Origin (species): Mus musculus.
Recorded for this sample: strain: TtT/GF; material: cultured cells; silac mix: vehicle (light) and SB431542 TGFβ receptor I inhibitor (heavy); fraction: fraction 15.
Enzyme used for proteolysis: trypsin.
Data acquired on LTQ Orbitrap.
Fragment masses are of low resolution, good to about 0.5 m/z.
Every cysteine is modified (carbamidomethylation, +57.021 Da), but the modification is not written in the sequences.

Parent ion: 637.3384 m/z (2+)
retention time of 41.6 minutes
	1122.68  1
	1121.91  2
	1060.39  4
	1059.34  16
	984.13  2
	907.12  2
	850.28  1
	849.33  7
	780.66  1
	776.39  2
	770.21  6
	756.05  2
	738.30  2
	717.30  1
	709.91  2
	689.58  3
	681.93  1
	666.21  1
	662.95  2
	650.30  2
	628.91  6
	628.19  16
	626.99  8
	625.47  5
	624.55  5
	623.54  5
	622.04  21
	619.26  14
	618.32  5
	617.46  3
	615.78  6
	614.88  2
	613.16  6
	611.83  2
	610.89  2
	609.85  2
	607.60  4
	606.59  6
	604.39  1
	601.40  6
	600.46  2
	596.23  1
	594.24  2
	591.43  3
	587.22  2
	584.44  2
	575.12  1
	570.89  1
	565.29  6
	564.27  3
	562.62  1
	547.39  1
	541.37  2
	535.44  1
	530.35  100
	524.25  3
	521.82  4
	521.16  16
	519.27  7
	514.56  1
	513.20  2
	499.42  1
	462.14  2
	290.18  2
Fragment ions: 290.18: y2 +HK[+6.0201], 462.14: y4 +GD, 519.27: y5 +G, 618.32: y6 +V, 849.33: y8 +CA, 1059.34: y10 +PL, 530.35: y10^2, 601.40: y6-17, 521.16: y10-18^2, 628.19: p-18^2, 850.28: y8 isotope, 1060.39: y10 isotope
Proposed sequence: TLPLCAVGGDHK[+6.0201], very strong
Theoretical neutral mass: 1272.6592 Da; Mass error: +2.4 ppm; Bonds covered: 6 of 11; Organism: Mus musculus